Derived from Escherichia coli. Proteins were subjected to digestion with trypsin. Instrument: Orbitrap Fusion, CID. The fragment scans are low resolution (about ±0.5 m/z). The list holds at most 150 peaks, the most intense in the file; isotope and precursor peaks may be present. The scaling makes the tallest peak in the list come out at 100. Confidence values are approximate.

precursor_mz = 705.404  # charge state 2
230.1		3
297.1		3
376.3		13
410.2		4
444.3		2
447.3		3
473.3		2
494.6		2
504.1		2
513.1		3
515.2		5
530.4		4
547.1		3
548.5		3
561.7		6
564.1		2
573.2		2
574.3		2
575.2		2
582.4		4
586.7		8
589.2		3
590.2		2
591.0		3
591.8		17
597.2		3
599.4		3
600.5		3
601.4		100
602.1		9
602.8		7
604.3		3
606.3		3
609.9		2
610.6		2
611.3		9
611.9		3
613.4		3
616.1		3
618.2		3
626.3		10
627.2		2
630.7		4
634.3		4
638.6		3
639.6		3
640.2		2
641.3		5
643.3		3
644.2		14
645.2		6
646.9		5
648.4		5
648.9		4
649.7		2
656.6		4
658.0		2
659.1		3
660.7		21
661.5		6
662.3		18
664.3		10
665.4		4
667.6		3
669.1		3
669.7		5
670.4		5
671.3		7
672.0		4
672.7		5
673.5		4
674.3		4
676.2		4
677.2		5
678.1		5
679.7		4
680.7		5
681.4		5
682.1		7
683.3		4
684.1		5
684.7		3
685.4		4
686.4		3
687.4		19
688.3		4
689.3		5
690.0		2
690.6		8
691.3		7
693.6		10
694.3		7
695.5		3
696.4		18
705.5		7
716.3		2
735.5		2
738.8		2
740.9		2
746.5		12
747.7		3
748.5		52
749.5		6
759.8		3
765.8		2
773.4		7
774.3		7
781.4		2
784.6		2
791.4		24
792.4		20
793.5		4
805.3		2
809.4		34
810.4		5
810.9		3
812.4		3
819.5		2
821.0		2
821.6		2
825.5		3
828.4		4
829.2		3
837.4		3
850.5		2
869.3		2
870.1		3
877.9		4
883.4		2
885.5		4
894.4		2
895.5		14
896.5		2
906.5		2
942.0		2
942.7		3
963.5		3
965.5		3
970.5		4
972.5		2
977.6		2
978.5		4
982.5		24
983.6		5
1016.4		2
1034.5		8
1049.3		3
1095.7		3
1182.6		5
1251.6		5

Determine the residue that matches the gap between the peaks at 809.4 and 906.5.
The distance between the peaks is 97.1, which fits the residue mass of proline (P), 97.1.

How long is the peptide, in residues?
11 amino acid residues.

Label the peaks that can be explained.
376.3 y1; 447.3 y2; 601.4 y4; 748.5 y5; 895.5 y6; 982.5 y7; 1095.7 y8; 591.8 y9 2+; 515.2 b5; 662.3 b6; 809.4 b7; 906.5 b8; 963.5 b9; 1034.5 b10; 965.5 y7-NH3; 297.1 b3-H2O; 791.4 b7-H2O; 696.4 precursor-H2O 2+; 749.5 y5 isotope; 810.4 b7 isotope; 896.5 y6 isotope; 983.6 y7 isotope

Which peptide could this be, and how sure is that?
NISLSFFPGAK(tmt)
Conf.: 99%

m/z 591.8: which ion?
m/z 591.8 corresponds to y9 2+, i.e. the last 9 residues (SLSFFPGAK), charge 2+.

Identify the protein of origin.
Energy-dependent translational throttle protein EttA (ettA, P0A9W4), residues 24 to 34.